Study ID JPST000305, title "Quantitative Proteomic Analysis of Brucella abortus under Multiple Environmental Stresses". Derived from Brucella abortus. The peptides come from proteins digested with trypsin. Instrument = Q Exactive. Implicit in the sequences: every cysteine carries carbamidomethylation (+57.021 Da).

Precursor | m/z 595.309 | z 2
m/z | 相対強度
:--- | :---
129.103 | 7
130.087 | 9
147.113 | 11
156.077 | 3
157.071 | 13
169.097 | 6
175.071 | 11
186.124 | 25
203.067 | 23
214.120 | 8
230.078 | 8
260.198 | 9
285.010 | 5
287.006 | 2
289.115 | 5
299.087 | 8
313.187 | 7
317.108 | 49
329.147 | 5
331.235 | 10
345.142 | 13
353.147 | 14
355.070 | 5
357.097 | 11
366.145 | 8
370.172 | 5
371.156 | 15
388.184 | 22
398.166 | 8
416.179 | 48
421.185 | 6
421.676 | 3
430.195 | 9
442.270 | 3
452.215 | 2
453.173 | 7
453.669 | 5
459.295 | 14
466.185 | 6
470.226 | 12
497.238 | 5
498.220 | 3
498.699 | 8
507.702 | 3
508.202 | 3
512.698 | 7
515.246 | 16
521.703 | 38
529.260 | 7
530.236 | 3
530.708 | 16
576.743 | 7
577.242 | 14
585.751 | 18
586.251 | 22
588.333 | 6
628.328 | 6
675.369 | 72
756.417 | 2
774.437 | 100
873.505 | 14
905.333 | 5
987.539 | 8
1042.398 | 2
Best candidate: SDNVVSEQAIK
Confidence: high
Modified residues: none
Molecular formula: C49H84N14O20
Calculated mass: 1188.5986 Da
Taxon: Brucella abortus
Order not fixed by the main ion series: S1-D2
Fragment ions:
m/z 147.113: y1
m/z 260.198: y2
m/z 331.235: y3
m/z 459.295: y4
m/z 588.333: y5
m/z 675.369: y6
m/z 774.437: y7
m/z 873.505: y8
m/z 987.539: y9
m/z 203.067: b2
m/z 317.108: b3
m/z 416.179: b4
m/z 515.246: b5
m/z 129.103: y1-18
m/z 130.087: y1-17
m/z 442.270: y4-17
m/z 398.166: b4-18
m/z 497.238: b5-18
m/z 498.220: b5-17
m/z 175.071: a2
m/z 289.115: a3
m/z 388.184: a4
m/z 186.124: int. NV-28
m/z 214.120: int. NV
m/z 230.078: int. DN
m/z 313.187: int. NVV
m/z 329.147: int. DNV
m/z 345.142: int. SEQ